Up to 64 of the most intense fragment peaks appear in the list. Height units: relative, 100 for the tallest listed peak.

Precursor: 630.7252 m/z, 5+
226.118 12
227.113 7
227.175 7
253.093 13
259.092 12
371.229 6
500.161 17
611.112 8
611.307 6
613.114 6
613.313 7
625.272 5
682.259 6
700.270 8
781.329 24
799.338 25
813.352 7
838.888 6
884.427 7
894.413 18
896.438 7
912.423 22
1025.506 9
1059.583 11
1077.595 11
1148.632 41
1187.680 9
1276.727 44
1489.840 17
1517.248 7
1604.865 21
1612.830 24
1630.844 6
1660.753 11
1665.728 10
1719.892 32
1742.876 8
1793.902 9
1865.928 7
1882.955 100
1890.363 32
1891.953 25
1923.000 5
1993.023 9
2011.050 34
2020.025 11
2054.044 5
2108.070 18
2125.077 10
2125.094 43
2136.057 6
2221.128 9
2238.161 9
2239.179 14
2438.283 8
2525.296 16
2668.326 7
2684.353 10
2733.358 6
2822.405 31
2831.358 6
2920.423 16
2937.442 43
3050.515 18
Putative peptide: VLDHC[+57.0215]SSILNKYDDNVKAYFKRGKAHA
Assignment confidence: 0.99
Modifications: carbamidomethylation on C5
Explained intensity: 69%
Cleavages seen: 17 of 26
Protein match: AH receptor-interacting protein (AIP, O00170)
Location: 250-276
Species: Homo sapiens
Peptide ends: one end was not made by the enzyme
Residues the ladder does not order: H4-C5, N15-V16, Y19-A25, H26-A27
Assignments: y(2) at 227.113 | int(IL) at 227.175 | int(DH) at 253.093 | b(5) at 625.272 | b(7)-H2O at 781.329 | b(7) at 799.338 | a(8) at 884.427 | b(8)-H2O at 894.413 | b(8) at 912.423 | b(9) at 1025.506 | y(9) at 1077.595 | y(10) at 1148.632 | y(11) at 1276.727 | y(13) at 1489.840 | y(26)-NH3++ at 1517.248 | y(14) at 1604.865 | b(14) at 1660.753 | y(15) at 1719.892 | y(16)-NH3 at 1865.928 | y(16) at 1882.955 | y(17)-H2O at 1993.023 | y(17) at 2011.050 | y(18)-NH3 at 2108.070 | y(18) at 2125.094 | y(19)-NH3 at 2221.128 | y(19) at 2238.161 | y(19) 13C at 2239.179 | y(21) at 2438.283 | y(23)-NH3 at 2668.326 | y(24) at 2822.405 | y(25)-NH3 at 2920.423 | y(25) at 2937.442 | y(26) at 3050.515

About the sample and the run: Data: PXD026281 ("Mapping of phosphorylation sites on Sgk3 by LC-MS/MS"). In terms of species, the sample is from Homo sapiens. Recorded for this sample: strain: HEK 293T cells (expression host); material: purified recombinant Sgk3 protein; extract: GluC digest. Cleavage enzyme: Glu-C. Recorded on Q Exactive. The software merged each recognised isotope cluster into one peak at charge 1.